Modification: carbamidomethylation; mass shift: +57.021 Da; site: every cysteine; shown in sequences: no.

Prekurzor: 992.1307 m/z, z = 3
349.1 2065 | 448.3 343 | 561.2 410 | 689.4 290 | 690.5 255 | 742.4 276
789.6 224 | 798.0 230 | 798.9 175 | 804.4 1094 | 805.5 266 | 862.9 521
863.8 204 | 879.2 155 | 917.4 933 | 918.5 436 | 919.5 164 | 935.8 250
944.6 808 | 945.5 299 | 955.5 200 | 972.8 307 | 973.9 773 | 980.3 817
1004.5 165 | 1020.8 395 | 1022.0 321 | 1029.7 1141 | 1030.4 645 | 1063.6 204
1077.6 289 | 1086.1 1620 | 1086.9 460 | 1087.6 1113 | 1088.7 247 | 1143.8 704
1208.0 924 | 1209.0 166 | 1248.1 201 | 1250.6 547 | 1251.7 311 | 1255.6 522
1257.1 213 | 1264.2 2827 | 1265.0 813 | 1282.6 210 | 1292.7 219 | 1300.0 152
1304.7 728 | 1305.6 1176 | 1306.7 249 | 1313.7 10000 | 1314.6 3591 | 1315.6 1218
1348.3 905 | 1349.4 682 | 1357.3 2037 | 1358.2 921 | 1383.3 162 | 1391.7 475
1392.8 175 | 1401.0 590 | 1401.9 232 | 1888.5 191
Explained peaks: 349.1 is y3, 448.3 is y4, 561.2 is y5, 689.4 is y6, 804.4 is y7, 805.5 is y7 13C, 862.9 is b15^2, 917.4 is y8, 918.5 is y8 13C, 944.6 is b16^2, 972.8 is b17^2, 1029.7 is b18^2, 1086.1 is b19^2, 1087.6 is y10, 1088.7 is y10 13C, 1250.6 is y11, 1251.7 is y11 13C, 1264.2 is b22^2, 1304.7 is b23-18^2, 1313.7 is b23^2, 1348.3 is b24-18^2, 1357.3 is b24^2, 1391.7 is b25-18^2
Peptide: DTDRDNFMSAEEALEYGLIDQIVSSR (0.99)
Mods: none; Calculated monoisotopic mass: 2973.3662 Da; Matched intensity: 60%; Bond coverage: 10 of 25; Organism: Eubacterium limosum; Neutral mass: 2973.370 Da

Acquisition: The sample was taken from Eubacterium limosum. Sample conditions: strain: ATCC 8486; genome: CP019962.1; material: cells; treatment: gamma-butyrobetaine as growth substrate; dose: 50 mM; medium: defined anaerobic low salt medium. Peptides were produced with trypsin as the protease. The experiment used Orbitrap Fusion as its mass spectrometer. Fragment masses are of low resolution, good to about 0.5 m/z.